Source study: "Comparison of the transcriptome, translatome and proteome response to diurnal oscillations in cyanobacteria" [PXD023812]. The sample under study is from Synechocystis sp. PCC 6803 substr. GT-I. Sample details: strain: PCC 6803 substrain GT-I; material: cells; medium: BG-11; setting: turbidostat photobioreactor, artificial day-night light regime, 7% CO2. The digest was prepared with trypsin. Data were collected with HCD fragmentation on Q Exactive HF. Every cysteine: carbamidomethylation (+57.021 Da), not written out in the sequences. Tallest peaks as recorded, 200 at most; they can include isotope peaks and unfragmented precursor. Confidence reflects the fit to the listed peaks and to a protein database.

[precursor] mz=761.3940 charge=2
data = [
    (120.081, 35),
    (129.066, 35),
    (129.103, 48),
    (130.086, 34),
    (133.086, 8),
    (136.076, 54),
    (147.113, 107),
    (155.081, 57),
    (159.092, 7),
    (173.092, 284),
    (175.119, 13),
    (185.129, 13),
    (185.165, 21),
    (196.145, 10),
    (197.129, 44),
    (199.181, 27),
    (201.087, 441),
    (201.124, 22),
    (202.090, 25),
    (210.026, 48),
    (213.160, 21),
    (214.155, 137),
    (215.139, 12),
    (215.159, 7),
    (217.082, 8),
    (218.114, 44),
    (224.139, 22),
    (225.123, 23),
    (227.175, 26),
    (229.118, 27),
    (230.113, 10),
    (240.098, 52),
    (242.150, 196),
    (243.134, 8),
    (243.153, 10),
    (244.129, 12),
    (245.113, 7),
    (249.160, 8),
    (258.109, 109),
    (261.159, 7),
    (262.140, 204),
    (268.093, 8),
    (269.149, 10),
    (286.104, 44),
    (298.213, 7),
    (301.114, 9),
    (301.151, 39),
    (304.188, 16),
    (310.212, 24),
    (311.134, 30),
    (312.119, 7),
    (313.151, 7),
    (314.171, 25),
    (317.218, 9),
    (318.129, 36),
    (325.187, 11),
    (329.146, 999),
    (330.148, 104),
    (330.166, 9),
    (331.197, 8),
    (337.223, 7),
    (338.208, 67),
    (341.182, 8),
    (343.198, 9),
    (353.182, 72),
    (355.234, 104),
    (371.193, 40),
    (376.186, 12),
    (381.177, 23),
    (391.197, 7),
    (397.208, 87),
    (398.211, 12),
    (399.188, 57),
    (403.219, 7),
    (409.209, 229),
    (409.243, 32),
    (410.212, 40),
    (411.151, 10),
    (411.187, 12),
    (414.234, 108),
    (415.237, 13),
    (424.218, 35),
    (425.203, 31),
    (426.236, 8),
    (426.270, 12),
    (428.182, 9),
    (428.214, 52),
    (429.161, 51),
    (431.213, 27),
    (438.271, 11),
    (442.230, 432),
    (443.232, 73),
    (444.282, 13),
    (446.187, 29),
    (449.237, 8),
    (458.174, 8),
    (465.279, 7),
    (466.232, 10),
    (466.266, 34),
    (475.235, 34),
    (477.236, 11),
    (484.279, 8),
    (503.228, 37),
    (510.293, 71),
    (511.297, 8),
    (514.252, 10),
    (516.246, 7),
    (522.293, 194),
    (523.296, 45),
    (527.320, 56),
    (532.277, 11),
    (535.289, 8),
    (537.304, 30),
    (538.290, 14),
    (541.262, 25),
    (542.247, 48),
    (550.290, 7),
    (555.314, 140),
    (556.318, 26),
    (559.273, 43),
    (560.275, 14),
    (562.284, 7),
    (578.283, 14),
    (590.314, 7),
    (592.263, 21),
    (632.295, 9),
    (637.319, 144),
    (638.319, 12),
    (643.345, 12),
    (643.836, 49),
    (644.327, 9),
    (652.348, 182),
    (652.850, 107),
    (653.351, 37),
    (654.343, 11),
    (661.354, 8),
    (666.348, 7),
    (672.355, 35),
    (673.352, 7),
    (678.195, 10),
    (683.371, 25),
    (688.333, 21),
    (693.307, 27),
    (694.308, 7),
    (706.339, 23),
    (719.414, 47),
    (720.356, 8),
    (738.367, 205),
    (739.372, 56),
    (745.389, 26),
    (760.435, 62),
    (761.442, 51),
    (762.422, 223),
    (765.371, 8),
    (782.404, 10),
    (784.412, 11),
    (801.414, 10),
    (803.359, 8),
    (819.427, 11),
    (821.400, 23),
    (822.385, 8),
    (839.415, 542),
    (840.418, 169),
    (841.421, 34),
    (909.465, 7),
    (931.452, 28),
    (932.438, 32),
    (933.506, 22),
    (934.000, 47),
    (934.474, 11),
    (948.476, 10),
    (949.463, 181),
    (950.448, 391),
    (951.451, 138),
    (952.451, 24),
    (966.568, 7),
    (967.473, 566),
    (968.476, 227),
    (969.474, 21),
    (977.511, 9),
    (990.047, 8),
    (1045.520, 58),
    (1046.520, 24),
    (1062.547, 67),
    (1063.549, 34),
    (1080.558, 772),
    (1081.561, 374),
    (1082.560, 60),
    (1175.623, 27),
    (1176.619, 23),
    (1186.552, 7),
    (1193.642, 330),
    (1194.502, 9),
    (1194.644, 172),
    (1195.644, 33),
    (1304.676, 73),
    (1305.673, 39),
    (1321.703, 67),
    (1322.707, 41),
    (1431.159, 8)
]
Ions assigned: b3 = 329.146 | y9 = 1080.558 | y8 = 967.473 | y7 = 839.415 | b2 = 201.087 | b4 = 442.230 | y8-NH3 = 950.448 | y9 isotope = 1081.561 | y10 = 1193.642 | a2 = 173.092 | y3 = 409.209 | y8 isotope = 968.476 | y6 = 738.367 | y2 = 262.140 | QL internal = 242.150 | y4 = 522.293 | y11-H2O++ = 652.348 | y8-H2O = 949.463 | y10 isotope = 1194.644 | y7 isotope = 840.418 | y5 = 637.319 | b5 = 555.314 | y8-NH3 isotope = 951.451 | QL-CO internal = 214.155 | EQ internal = 258.109 | a4 = 414.234 | y11-H2O++ isotope = 652.850 | y1 = 147.113 | QLL internal = 355.234 | b3 isotope = 330.148 | b4 isotope = 443.232 | y11-NH3 = 1304.676 | EQL-H2O internal = 353.182 | y11 = 1321.703 | y9-H2O = 1062.547 | y9 2nd isotope = 1082.560 | y6 isotope = 739.372 | a5 = 527.320 | EQ-H2O internal = 240.098 | y1-H2O = 129.103 | y4 isotope = 523.296 | y11 isotope = 1322.707 | EQL internal = 371.193 | y3 isotope = 410.212 | y11-NH3 isotope = 1305.673 | a3 = 301.151 | y11-H2O++ 2nd isotope = 653.351 | TTD internal = 318.129 | b4-H2O = 424.218 | imm(F) = 120.081 | y8-H2O++ = 475.235 | y9-H2O isotope = 1063.549 | y7 2nd isotope = 841.421 | y1-NH3 = 130.086 | y10 2nd isotope = 1195.644 | b4-NH3 = 425.203 | b3-H2O = 311.134 | b5-H2O = 537.304 | QTTD internal = 446.187 | TTDL internal = 431.213 | LL-CO internal = 199.181 | y10-H2O = 1175.623 | DL internal = 229.118 | b5 isotope = 556.318 | LL internal = 227.175 | b2 isotope = 202.090 | b6 = 683.371 | y8-NH3 2nd isotope = 952.451 | y7-H2O = 821.400 | y10-H2O isotope = 1176.619 | DL-CO internal = 201.124 | y8 2nd isotope = 969.474 | b5-NH3 = 538.290 | a4 isotope = 415.237 | y2-H2O = 244.129 | y5 isotope = 638.319 | DLF internal = 376.186 | TDLF internal = 477.236 | LQT-H2O internal = 325.187 | QL internal isotope = 243.153 | QT internal = 230.113 | LQT internal = 343.198 | TDL internal = 330.166 | TD internal = 217.082 | y7-NH3 = 822.385 | y11++ = 661.354 | y6-H2O = 720.356 | EQLL internal = 484.279 | b3-NH3 = 312.119 | QL-CO internal isotope = 215.159 | y3-H2O = 391.197 | LF internal = 261.159 | b6-NH3 = 666.348 | y2-NH3 = 245.113
Best hit: AEQLLQTTDLFDK
Reliability: 99%
Modified residues: none | Bonds covered: 11 of 12 | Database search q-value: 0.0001 | Protein's organism: Synechocystis sp.